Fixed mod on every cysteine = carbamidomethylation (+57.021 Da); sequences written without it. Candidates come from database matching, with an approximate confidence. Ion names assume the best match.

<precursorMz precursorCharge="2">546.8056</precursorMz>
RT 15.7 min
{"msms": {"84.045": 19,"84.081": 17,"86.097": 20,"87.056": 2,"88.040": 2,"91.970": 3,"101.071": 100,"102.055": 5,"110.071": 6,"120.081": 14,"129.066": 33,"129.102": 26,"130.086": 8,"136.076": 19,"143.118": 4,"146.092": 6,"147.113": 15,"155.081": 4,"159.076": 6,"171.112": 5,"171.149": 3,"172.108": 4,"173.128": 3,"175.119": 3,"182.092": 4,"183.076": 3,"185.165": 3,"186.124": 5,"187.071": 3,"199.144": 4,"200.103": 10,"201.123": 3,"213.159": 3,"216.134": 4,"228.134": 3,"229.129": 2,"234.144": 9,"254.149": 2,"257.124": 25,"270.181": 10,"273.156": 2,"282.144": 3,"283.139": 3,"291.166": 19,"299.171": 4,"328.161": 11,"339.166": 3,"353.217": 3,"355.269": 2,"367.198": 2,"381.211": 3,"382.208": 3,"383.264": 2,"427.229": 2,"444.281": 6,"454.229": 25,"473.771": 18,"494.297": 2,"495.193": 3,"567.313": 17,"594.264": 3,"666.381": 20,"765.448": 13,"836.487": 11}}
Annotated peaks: 147.11 [y(1)] | 234.14 [y(2)] | 291.17 [y(3)] | 454.23 [y(4)] | 567.31 [y(5)] | 666.38 [y(6)] | 765.45 [y(7)] | 836.49 [y(8)] | 129.07 [b(2)] | 257.12 [b(3)] | 328.16 [b(4)] | 427.23 [b(5)] | 129.10 [y(1)-H2O] | 130.09 [y(1)-NH3] | 216.13 [y(2)-H2O] | 273.16 [y(3)-H2O] | 473.77 [y(9)-H2O++] | 101.07 [a(2)] | 229.13 [a(3)] | 143.12 [internal AV-CO] | 171.11 [internal AV] | 171.15 [internal VV-CO] | 172.11 [internal AQ-CO] | 185.17 [internal VL-CO] | 199.14 [internal VV] | 200.10 [internal AQ] | 213.16 [internal VL] | 270.18 [internal AVV] | 299.17 [internal QAV] | 383.26 [internal AVVL] | 84.05 [imm(Q-NH3)] | 84.08 [imm(K-NH3)] | 86.10 [imm(L/I)] | 136.08 [imm(Y)]
Rank 1: GAQAVVLYGSK, probability 99%
Mods: none
Precursor error: -0.8 ppm
Intensity explained: 81%
Cleavages seen: 9 of 10
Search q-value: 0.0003
Observed mass: 1091.597 Da
Stretches of unproven order: G1-A2

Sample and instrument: The digestion used trypsin. How were the spectra acquired? On Q Exactive, using HCD.